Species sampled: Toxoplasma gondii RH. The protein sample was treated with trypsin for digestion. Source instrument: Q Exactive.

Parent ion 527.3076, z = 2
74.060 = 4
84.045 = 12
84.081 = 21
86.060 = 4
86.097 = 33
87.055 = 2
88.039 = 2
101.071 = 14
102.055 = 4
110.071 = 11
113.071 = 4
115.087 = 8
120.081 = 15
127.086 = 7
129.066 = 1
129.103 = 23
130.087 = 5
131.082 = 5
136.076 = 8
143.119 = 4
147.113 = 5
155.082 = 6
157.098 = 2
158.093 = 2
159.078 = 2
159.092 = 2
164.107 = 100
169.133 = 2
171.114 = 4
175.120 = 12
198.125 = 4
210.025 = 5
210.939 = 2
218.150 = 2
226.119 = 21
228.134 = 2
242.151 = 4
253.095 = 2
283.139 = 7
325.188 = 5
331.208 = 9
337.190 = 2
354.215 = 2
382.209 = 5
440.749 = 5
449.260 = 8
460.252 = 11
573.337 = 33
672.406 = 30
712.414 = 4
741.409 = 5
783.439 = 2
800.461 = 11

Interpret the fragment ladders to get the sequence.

The neutral mass of the precursor (m/z 527.3076, 2+) is 1052.601 Da.

y series (read from the C-terminus; start 19.018, water plus a proton):
y1 175.120: +156.102 = R
y 331.208: +156.088 = a gap consistent with R, or G + V
y 460.252: +129.044 = E
y 573.337: +113.085 = L/I
y 672.406: +99.069 = V
y 800.461: +128.055 = Q
MH+ exceeds the last y ion by 253.15, corresponding to a gap consistent with P + R

Beginning at a proton (1.007), read the b ions from the N-terminus:
b 157.098: +156.091 = a gap consistent with R, or G + V
b 382.209: +225.111 = a gap consistent with P + Q

The complement of y 800.461 lies 97.06 from b 157.098: P

That gives [156.091]PQVLE[156.088]R; these steps do not settle the rest. L = Leu or Ile.

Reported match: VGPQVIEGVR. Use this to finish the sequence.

156.091 = VG (calculated 156.090)
156.088 = GV (calculated 156.090)
Peptide mass: 1052.598 Da (calculated).

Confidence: very high
Fragment ions: {"84.045": "E-H2O immonium", "86.097": "L/I immonium", "101.071": "Q immonium", "102.055": "E immonium", "129.103": "a2", "157.098": "b2", "158.093": "y1-NH3", "175.120": "y1", "283.139": "internal-GPQ", "325.188": "internal-PQV", "331.208": "y3", "354.215": "a4", "382.209": "b4", "440.749": "y8-NH3 2+", "449.260": "y8 2+", "460.252": "y4", "573.337": "y5", "672.406": "y6", "783.439": "y7-NH3", "800.461": "y7"}